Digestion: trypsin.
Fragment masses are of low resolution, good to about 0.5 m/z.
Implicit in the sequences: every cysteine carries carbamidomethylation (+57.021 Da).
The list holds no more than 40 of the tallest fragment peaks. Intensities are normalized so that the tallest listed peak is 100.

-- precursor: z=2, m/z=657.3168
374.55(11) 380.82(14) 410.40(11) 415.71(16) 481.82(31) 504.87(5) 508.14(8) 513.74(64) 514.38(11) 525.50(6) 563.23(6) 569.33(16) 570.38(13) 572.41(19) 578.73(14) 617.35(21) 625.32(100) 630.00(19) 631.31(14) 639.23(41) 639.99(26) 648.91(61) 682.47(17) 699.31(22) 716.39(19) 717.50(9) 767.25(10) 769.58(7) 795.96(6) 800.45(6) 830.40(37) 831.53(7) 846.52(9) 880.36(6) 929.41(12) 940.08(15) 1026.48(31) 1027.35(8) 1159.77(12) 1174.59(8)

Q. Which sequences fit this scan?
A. TGEPVNSGHM(ox)IR, 99%

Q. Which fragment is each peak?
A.
513.74 y9++ or b10++
830.40 y7+
1026.48 y9+
699.31 y6-NH3+
572.41 y4+
716.39 y6+
569.33 y10-H2O++
415.71 y7++
929.41 y8+
717.50 y6+ M+1
1027.35 y9+ M+1
831.53 y7+ M+1

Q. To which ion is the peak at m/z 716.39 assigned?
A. The annotation at m/z 716.39 is y6+, which stands for the last 6 residues (SGHMIR), charge 1+.

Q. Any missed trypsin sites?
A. None.

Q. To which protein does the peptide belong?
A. Pleckstrin homology domain-containing family A member 7 (PLEKHA7, Q6IQ23), residues 42 to 53.